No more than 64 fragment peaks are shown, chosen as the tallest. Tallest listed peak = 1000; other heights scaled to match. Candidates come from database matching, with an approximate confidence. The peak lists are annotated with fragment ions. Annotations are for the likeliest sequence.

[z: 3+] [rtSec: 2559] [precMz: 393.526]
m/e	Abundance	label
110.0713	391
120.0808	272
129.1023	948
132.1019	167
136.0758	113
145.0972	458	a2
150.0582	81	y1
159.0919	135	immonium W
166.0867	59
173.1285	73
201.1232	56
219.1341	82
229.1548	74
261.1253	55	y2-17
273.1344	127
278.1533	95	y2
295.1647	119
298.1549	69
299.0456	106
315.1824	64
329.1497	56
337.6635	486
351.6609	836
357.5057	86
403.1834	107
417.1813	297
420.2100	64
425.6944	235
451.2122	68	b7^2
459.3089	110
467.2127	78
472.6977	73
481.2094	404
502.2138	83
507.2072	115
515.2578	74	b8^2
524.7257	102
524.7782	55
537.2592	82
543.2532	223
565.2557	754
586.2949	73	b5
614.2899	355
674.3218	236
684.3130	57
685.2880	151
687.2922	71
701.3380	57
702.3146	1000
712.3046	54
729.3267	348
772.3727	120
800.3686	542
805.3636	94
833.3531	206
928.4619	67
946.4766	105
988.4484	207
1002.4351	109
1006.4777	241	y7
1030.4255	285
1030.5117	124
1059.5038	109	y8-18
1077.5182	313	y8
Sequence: TAQREEWKM
Reliability: good
Alternative assignments: n/a
PTMs: none | Calculated monoisotopic mass: 1177.5550 Da | Share of listed intensity explained: 13% | Backbone bonds with an ion: 5 of 8 | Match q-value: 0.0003 | From protein: Heterogeneous nuclear ribonucleoprotein D0 (HNRNPD, Q14103) | Residues: 91-99 | Measured neutral mass: 1177.556 Da | Order not shown by the fragments: Q3-E5, E6-W7

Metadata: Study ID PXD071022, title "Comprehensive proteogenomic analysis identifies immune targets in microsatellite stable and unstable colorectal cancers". Origin (species): Homo sapiens. Recorded for this sample: material: primary tumor tissue (large intestine); clinical group: colorectal adenocarcinoma; extract: HLA class I peptides (W6/32 immunoprecipitation). Sample preparation did not include digestion with a protease. Spectra from Orbitrap Ascend.